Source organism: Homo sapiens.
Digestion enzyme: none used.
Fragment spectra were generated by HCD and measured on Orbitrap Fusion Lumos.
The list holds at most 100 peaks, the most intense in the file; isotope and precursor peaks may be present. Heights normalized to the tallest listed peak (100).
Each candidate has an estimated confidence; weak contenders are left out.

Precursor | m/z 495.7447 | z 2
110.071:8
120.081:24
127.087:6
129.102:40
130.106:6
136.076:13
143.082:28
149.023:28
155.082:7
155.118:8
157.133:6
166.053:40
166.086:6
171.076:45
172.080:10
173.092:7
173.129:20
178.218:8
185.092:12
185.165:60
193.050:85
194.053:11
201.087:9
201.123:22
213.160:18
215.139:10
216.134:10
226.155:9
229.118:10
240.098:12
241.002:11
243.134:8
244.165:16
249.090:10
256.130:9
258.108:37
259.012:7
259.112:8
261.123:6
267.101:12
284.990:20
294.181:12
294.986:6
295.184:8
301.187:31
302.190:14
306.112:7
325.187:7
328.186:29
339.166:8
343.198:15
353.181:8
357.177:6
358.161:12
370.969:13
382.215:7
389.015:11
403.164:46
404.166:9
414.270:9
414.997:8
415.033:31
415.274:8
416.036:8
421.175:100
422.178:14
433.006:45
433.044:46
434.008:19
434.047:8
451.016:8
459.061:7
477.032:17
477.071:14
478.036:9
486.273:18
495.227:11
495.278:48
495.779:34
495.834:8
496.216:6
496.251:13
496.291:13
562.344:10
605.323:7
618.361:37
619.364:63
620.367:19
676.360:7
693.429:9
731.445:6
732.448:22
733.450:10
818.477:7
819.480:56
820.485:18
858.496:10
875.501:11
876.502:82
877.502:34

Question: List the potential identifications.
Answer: {"LVDLEPGTM[Oxidation]": "near certain"}

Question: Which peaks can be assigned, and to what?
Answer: y(1) = 166.053, a(2) = 185.165, b(2) = 213.160, y(2)-H2O = 249.090, int. PGT = 256.130, y(2) = 267.101, y(3)-H2O = 306.112, b(3) = 328.186, y(4)-CH4SO = 357.177, int. DLE = 358.161, y(4)-H2O = 403.164, y(4)-H2O isotope = 404.166, y(4) = 421.175, y(4) isotope = 422.178

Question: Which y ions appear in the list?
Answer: y1, y2 and y4.